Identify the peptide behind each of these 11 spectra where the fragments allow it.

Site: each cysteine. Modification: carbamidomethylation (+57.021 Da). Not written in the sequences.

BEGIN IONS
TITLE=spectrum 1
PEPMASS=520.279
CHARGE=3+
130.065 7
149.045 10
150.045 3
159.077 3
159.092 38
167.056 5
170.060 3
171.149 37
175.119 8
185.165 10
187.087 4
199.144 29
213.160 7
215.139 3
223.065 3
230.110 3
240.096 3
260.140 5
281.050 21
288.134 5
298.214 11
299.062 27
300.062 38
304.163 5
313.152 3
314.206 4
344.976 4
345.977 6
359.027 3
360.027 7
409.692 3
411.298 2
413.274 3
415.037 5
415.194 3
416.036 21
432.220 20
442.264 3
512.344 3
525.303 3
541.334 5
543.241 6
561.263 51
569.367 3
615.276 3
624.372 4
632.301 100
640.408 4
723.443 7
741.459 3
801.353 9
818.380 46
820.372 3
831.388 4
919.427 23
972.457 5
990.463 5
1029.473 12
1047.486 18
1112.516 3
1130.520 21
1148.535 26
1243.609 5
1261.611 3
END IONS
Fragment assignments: 159.077 -> internal TG; 159.092 -> immonium W; 171.149 -> a2; 175.119 -> y1; 185.165 -> internal VL-CO; 199.144 -> b2; 213.160 -> internal VL; 215.139 -> internal LT; 260.140 -> internal TW-CO; 288.134 -> internal TW; 298.214 -> b3; 304.163 -> y2; 314.206 -> internal VLT; 409.692 -> y6 2+; 411.298 -> b4; 413.274 -> internal VVLT; 415.194 -> y3-NH3; 432.220 -> y3; 512.344 -> b5; 561.263 -> y4; 569.367 -> b6; 615.276 -> y5-NH3; 632.301 -> y5; 640.408 -> b7; 723.443 -> b8-H2O; 801.353 -> y6-NH3; 818.380 -> y6; 919.427 -> y7; 972.457 -> y8-H2O; 990.463 -> y8; 1029.473 -> y9-H2O; 1047.486 -> y9; 1130.520 -> y10-H2O; 1148.535 -> y10; 1243.609 -> y11-H2O; 1261.611 -> y11
Top hit: VVVLTGATWAEQER (99%)
Chemical formula: C69H111N19O22; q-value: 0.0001; Observed mass: 1557.815 Da

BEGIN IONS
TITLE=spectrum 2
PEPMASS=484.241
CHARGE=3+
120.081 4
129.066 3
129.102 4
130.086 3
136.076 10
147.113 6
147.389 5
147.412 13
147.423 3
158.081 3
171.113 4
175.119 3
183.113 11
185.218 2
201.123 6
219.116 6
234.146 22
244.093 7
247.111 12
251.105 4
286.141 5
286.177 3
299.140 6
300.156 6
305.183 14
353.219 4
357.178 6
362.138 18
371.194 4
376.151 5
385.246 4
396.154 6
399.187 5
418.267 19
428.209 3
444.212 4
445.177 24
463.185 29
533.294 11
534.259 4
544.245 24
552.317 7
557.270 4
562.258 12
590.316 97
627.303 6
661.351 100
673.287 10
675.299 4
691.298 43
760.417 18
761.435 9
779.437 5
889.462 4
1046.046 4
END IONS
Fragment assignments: 129.066 -> internal AG; 129.102 -> y1-H2O; 130.086 -> y1-NH3; 147.113 -> y1; 171.113 -> internal VA; 183.113 -> b2-CH4SO; 201.123 -> y4-NH3 2+; 219.116 -> a2; 234.146 -> y2; 244.093 -> internal AGD; 247.111 -> b2; 286.141 -> internal GDL; 300.156 -> internal EVA; 305.183 -> y3; 357.178 -> internal EVAG; 362.138 -> b3; 399.187 -> b4-CH4SO; 418.267 -> y4; 445.177 -> b4-H2O; 463.185 -> b4; 533.294 -> y5; 534.259 -> a5; 544.245 -> b5-H2O; 562.258 -> b5; 590.316 -> y6; 627.303 -> b6-CH4SO; 661.351 -> y7; 673.287 -> b6-H2O; 691.298 -> b6; 760.417 -> y8; 889.462 -> y9
Top hit: M(+15.99)VDTVEVAGDLASK (99%)
Chemical formula: C60H103N15O24S; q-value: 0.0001; Observed mass: 1449.701 Da

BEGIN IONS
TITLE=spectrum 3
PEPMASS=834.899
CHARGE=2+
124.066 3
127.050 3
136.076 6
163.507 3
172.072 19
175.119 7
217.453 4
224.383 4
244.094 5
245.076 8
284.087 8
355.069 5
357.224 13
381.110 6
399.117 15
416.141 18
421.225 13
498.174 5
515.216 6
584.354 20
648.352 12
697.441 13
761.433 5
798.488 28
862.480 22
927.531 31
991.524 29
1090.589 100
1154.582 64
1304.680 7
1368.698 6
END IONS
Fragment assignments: 136.076 -> immonium Y; 172.072 -> b2; 175.119 -> y1; 244.094 -> internal NE; 245.076 -> internal ED; 284.087 -> b3-NH3; 357.224 -> y3-CH4SO; 399.117 -> b4-NH3; 416.141 -> b4; 421.225 -> y3; 515.216 -> b5; 584.354 -> y5-CH4SO; 648.352 -> y5; 761.433 -> y6; 798.488 -> y7-CH4SO; 862.480 -> y7; 927.531 -> y8-CH4SO; 991.524 -> y8; 1090.589 -> y9-CH4SO; 1154.582 -> y9; 1304.680 -> y11-CH4SO; 1368.698 -> y11
Top hit: GNEDVYETLNIVM(+15.99)R (99%)
Chemical formula: C70H113N19O26S; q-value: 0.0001; Observed mass: 1667.783 Da

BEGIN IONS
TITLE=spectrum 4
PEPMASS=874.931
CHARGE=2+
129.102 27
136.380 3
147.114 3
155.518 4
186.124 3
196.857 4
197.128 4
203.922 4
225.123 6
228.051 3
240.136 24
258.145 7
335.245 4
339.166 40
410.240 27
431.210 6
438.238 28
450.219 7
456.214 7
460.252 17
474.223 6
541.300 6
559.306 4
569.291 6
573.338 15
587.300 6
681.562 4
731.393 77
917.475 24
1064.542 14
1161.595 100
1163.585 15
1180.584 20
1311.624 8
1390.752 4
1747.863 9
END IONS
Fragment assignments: 129.102 -> y1-H2O; 147.114 -> y1; 197.128 -> a2; 225.123 -> b2; 339.166 -> b3; 410.240 -> a4; 438.238 -> b4; 460.252 -> y4; 573.338 -> y5; 1180.584 -> y10; 1311.624 -> y11
Top hit: (-17.03)-QLNVMDETYVINQAK (99%)
Chemical formula: C76H121N19O26S; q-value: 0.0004; Observed mass: 1747.847 Da

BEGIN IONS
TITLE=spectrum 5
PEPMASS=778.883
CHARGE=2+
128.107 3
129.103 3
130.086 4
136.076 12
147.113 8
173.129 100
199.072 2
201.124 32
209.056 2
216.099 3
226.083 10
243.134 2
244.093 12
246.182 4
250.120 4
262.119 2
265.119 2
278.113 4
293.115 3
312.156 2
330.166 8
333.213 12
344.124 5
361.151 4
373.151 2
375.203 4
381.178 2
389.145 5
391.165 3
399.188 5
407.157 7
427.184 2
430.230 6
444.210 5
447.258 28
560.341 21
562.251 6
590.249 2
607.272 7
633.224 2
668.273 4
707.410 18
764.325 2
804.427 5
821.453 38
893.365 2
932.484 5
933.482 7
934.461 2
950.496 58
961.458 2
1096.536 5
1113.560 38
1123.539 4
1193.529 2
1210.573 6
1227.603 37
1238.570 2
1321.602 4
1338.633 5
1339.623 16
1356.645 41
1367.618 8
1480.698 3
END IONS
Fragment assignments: 129.103 -> y1-H2O; 130.086 -> y1-NH3; 136.076 -> immonium Y; 147.113 -> y1; 173.129 -> a2; 201.124 -> b2; 216.099 -> internal EN-CO; 226.083 -> internal EN-H2O; 243.134 -> internal IE; 244.093 -> internal EN; 246.182 -> y2; 250.120 -> internal NY-CO; 262.119 -> internal NF; 265.119 -> internal YE-CO; 278.113 -> internal NY; 293.115 -> internal YE; 312.156 -> b3-H2O; 330.166 -> b3; 333.213 -> y3; 375.203 -> internal NFL; 389.145 -> internal ENY-H2O; 407.157 -> internal ENY; 427.184 -> b4-NH3; 430.230 -> y4-NH3; 444.210 -> b4; 447.258 -> y4; 560.341 -> y5; 590.249 -> b5-NH3; 607.272 -> b5; 707.410 -> y6; 804.427 -> y7-NH3; 821.453 -> y7; 932.484 -> y8-H2O; 950.496 -> y8; 1096.536 -> y9-NH3; 1113.560 -> y9; 1210.573 -> y10-NH3; 1227.603 -> y10; 1338.633 -> y11-H2O; 1339.623 -> y11-NH3; 1356.645 -> y11
Top hit: SIENYENFLNSVK (99%)
Chemical formula: C69H105N17O24; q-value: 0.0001; Observed mass: 1555.751 Da

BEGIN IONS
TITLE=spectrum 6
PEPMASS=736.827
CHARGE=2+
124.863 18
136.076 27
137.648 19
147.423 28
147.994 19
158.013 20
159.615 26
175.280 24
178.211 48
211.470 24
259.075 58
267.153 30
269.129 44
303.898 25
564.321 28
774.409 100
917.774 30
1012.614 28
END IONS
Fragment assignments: 136.076 -> immonium Y; 259.075 -> b2; 774.409 -> y7
Top hit: (-17.03)-QM(+15.99)YNYGNSLQQK (60%)
Observed mass: 1471.639 Da

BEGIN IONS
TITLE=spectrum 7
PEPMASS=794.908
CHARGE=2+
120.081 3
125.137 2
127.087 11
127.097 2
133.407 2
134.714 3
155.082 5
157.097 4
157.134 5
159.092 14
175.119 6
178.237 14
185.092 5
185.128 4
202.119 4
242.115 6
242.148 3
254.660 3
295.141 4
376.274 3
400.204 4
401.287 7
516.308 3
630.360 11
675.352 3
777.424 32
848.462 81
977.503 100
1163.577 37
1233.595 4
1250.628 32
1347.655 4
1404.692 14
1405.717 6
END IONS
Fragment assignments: 120.081 -> immonium F; 127.087 -> internal GP-CO; 155.082 -> internal GP; 157.097 -> internal PS-CO; 157.134 -> a2; 159.092 -> immonium W; 175.119 -> y1; 185.092 -> internal PS; 185.128 -> b2; 242.115 -> internal GPS; 242.148 -> b3; 401.287 -> y3; 516.308 -> y4; 630.360 -> y5; 777.424 -> y6; 848.462 -> y7; 977.503 -> y8; 1163.577 -> y9; 1233.595 -> y10-NH3; 1250.628 -> y10; 1347.655 -> y11; 1404.692 -> y12
Top hit: LAGPSWEAFNDLLR (99%)
Chemical formula: C73H109N19O21; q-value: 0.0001; Observed mass: 1587.801 Da

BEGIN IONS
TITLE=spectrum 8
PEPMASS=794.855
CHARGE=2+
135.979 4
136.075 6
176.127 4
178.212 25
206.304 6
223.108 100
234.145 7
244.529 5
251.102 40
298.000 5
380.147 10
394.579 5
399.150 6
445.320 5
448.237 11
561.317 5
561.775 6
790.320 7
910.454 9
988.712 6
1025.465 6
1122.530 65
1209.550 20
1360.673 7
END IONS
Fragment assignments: 136.075 -> immonium Y; 223.108 -> a2; 234.145 -> y2; 251.102 -> b2; 380.147 -> b3; 399.150 -> internal PDGE; 448.237 -> y4; 561.317 -> y5; 561.775 -> y10 2+; 910.454 -> y8; 1025.465 -> y9; 1122.530 -> y10; 1209.550 -> y11
Top hit: SYESPDGEYIDVSK (99%)
Chemical formula: C69H101N15O28; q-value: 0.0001; Observed mass: 1587.695 Da

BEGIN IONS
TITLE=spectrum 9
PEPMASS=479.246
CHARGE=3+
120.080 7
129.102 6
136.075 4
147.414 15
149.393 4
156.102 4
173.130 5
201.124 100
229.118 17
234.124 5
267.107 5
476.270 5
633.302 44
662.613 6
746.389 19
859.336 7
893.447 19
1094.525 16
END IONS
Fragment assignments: 120.080 -> immonium F; 129.102 -> y1-H2O; 136.075 -> immonium Y; 201.124 -> a2; 229.118 -> b2; 267.107 -> internal HE; 633.302 -> y5; 746.389 -> y6; 893.447 -> y7; 1094.525 -> y9
Top hit: DILSNFLGYHEK (90%)
Chemical formula: C66H98N16O20; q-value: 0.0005; Observed mass: 1434.716 Da

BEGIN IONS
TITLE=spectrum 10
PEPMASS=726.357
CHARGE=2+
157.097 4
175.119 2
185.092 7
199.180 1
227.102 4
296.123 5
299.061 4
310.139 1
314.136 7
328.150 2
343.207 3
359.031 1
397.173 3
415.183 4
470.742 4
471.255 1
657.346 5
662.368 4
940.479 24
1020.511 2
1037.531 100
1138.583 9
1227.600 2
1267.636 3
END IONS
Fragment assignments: 157.097 -> a2; 175.119 -> y1; 185.092 -> b2; 227.102 -> internal PE; 296.123 -> b3-H2O; 310.139 -> internal PET-H2O; 314.136 -> b3; 328.150 -> internal PET; 343.207 -> y3; 397.173 -> b4-H2O; 415.183 -> b4; 470.742 -> y7 2+; 657.346 -> y5; 940.479 -> y7; 1020.511 -> y8-NH3; 1037.531 -> y8; 1138.583 -> y9; 1267.636 -> y10
Top hit: SPETPPWWQPAR (99%)
Chemical formula: C68H94N18O18; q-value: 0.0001; Observed mass: 1450.699 Da

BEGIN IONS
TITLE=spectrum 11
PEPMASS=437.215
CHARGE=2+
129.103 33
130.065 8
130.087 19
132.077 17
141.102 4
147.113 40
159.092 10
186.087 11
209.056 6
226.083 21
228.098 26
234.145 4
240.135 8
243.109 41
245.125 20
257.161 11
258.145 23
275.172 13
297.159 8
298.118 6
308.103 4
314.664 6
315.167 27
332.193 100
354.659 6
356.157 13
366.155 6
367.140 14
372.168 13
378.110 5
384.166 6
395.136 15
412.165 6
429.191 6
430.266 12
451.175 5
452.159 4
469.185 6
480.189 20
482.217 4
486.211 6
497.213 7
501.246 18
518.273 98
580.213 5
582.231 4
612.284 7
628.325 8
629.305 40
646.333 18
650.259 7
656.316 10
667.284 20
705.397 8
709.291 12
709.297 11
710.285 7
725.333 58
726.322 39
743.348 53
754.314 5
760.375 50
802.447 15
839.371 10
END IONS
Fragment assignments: 129.103 -> y1-H2O; 130.087 -> y1-NH3; 147.113 -> y1; 159.092 -> immonium W; 186.087 -> internal GQ; 228.098 -> b2; 243.109 -> internal NQ; 257.161 -> y2-H2O; 258.145 -> y2-NH3; 275.172 -> y2; 315.167 -> y3-NH3; 332.193 -> y3; 356.157 -> b3; 372.168 -> internal QWG; 429.191 -> internal NQW; 486.211 -> internal NQWG; 501.246 -> y4-NH3; 518.273 -> y4; 582.231 -> b5-NH3; 629.305 -> y5-NH3; 646.333 -> y5; 710.285 -> b6-NH3; 743.348 -> y6-NH3; 760.375 -> y6
Top hit: (+42.01)-ANQWGQK (99%)
Chemical formula: C38H56N12O12; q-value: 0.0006; Observed mass: 872.415 Da

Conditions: Species listed for the study: Spodoptera frugiperda and Trichoplusia ni. Cleavage enzyme: trypsin. These are deconvoluted peaks, so an ion of higher charge, the precursor included, can appear at its 1+ m/z.